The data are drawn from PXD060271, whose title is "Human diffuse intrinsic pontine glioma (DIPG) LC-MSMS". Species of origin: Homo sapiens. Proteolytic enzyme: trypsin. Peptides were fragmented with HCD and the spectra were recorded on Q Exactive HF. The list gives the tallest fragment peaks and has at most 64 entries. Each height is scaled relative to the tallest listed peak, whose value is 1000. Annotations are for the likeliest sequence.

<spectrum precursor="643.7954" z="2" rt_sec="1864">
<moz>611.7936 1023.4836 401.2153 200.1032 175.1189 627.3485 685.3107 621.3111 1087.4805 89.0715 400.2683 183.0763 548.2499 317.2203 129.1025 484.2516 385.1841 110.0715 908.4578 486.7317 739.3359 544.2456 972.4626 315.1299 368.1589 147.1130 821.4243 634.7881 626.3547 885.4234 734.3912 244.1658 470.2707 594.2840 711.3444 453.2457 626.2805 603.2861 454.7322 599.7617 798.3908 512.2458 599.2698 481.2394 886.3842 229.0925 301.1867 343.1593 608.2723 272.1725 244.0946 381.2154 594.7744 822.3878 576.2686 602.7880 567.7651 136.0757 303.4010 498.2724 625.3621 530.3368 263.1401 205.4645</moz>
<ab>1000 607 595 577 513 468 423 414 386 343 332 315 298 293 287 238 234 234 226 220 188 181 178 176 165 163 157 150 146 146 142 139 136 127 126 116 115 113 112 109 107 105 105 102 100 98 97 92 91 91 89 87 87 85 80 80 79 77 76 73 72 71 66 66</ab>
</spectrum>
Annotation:
- 175.12: y1
- 401.22: y3
- 548.25: y4
- 685.31: y5
- 343.16: y5^2
- 798.39: y6
- 885.42: y7
- 972.46: y8
- 486.73: y8^2
- 1087.48: y9
- 544.25: y9^2
- 608.27: y10^2
- 200.10: b2
- 315.13: b3
- 739.34: b7
- 886.38: b8
- 484.25: y4-CH4SO
- 621.31: y5-CH4SO
- 734.39: y6-CH4SO
- 821.42: y7-CH4SO
- 908.46: y8-CH4SO
- 454.73: y8-CH4SO^2
- 1023.48: y9-CH4SO
- 512.25: y9-CH4SO^2
- 599.27: y10-H2O^2
- 599.76: y10-NH3^2
- 183.08: b2-NH3
- 711.34: a7
- 611.79: precursor-CH4SO^2
- 634.79: precursor-H2O^2
- 110.07: imm. H
Likeliest peptide: AQDSSLHM(ox)PER
Chance of being right: 0.99
Could also be: none close
Modified residues: oxidation on M8
Elemental formula: C51H83N17O20S
Monoisotopic mass: 1285.5721 Da
Precursor mass error: +3.2 ppm
Explained intensity: 64%
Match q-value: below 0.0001
Protein match: Myb-binding protein 1A (MYBBP1A, Q9BQG0)
Observed mass: 1285.576 Da
Order taken from the database: P9-E10